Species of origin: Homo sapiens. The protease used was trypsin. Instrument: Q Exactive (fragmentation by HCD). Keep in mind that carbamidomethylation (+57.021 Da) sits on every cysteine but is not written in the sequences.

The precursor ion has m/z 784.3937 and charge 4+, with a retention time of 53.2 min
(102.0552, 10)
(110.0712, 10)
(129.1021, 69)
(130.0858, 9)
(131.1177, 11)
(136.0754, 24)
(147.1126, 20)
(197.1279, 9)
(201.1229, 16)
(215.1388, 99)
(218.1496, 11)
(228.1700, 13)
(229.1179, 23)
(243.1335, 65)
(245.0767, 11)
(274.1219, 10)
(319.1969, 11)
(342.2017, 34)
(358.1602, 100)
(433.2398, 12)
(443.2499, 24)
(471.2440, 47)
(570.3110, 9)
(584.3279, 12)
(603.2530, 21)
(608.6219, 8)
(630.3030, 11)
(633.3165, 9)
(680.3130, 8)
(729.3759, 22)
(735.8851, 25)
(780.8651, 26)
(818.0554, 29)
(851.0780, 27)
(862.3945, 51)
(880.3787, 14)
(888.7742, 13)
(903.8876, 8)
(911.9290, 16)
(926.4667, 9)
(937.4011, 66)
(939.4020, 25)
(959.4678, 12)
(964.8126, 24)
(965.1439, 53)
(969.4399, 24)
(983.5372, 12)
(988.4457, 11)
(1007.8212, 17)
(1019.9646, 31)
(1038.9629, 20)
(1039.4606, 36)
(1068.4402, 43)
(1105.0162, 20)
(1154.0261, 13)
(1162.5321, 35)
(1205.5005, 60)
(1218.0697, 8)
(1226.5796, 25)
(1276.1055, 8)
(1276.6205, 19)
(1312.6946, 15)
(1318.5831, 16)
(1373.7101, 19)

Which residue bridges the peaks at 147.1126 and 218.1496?
A difference of 71.0370 is observed; it matches alanine (A), residue mass 71.0371.

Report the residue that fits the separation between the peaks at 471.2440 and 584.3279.
The residue matching the gap of 113.0839 is leucine or isoleucine (L/I), residue mass 113.0841.

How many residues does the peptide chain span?
It contains 28 residues.

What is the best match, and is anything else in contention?
* LEDLIVKDGLTDVYNKIHMGSCAENTAK, probability 99%

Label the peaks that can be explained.
358.1602 is b3 | 215.1388 is a2 | 129.1021 is y1-H2O | 937.4011 is y9 | 243.1335 is b2 | 1205.5005 is y11 | 965.1439 is y26(3+)+i | 862.3945 is y15(2+) | 471.2440 is b4 | 1068.4402 is y10 | 1162.5321 is y21(2+) | 342.2017 is internal DLI | 1019.9646 is y18(2+) | 818.0554 is y22(3+) | 851.0780 is y23(3+) | 780.8651 is y14(2+) | 1226.5796 is y22(2+) | 969.4399 is y17(2+) | 964.8126 is y26(3+) | 443.2499 is a4 | 136.0754 is imm Y | 229.1179 is internal DL | 603.2530 is y11(2+) | 147.1126 is y1 | 1105.0162 is y20(2+) | 1007.8212 is y27(3+) | 911.9290 is y16(2+) | 1318.5831 is y12 | 201.1229 is y2-NH3 | 1312.6946 is b12 | 880.3787 is y8 | 228.1700 is internal VK | 888.7742 is y24(3+) | 1154.0261 is y21-NH3(2+) | 433.2398 is y4 | 584.3279 is b5 | 983.5372 is b9 | 319.1969 is y3 | 245.0767 is internal ED | 218.1496 is y2 | 102.0552 is imm E | 110.0712 is imm H | 130.0858 is y1-NH3 | 633.3165 is y6 | 926.4667 is y25(3+) | 1276.1055 is y23(2+) | 1218.0697 is y22-NH3(2+) | 680.3130 is y18(3+)

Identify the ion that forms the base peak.
The peak at m/z 358.1602 is assigned to b3, which represents the first 3 residues (LED), charge 1+.